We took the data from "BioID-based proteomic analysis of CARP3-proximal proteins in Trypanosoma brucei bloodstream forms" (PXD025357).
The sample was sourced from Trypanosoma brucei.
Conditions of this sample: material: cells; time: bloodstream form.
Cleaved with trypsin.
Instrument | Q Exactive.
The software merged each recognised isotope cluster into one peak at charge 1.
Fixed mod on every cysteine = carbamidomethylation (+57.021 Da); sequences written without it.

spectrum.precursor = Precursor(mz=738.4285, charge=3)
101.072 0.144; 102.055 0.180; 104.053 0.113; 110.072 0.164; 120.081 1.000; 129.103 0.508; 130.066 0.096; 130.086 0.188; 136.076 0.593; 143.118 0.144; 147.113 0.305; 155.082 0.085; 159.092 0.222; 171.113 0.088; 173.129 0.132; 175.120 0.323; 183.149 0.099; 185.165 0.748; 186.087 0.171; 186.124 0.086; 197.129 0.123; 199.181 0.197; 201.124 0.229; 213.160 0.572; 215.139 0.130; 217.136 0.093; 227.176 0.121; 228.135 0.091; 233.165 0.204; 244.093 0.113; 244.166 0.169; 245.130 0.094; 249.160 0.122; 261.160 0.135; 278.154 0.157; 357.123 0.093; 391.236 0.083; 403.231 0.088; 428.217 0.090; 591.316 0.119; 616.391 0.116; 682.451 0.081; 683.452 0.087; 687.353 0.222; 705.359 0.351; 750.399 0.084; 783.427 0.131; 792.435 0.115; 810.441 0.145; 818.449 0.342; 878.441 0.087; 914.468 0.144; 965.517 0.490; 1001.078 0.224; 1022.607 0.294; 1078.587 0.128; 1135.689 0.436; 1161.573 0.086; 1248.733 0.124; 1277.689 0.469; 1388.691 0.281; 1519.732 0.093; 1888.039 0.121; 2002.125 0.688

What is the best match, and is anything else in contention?
VLIVRPQESLLFINAEIMK, almost certain

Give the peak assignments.
- 147.113: y1+ +K
- 278.154: y2+ +M
- 391.236: y3+ +I
- 591.316: y5+ +AE
- 705.359: y6+ +N
- 818.449: y7+ +I
- 965.517: y8+ +F
- 1078.587: y9+ +L
- 1888.039: y16+
- 1001.078: y17++ +I
- 213.160: b2+ +VL
- 1022.607: b9+
- 1135.689: b10+ +L
- 129.103: y1-H2O+
- 130.086: y1-NH3+
- 687.353: y6-H2O+
- 185.165: a2+
- 173.129: internal-SL-CO
- 186.087: internal-NA
- 199.181: internal-LI-CO
- 201.124: internal-SL
- 217.136: internal-IM-CO
- 227.176: internal-LI
- 228.135: internal-IN
- 233.165: internal-LF-CO
- 245.130: internal-IM
- 261.160: internal-LF
- 428.217: internal-INAE
- 101.072: imm. Q
- 102.055: imm. E
- 104.053: imm. M
- 120.081: imm. F

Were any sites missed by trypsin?
It has none.

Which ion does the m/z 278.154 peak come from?
The m/z 278.154 peak is y2+, meaning the last 2 residues (MK), charge 1+.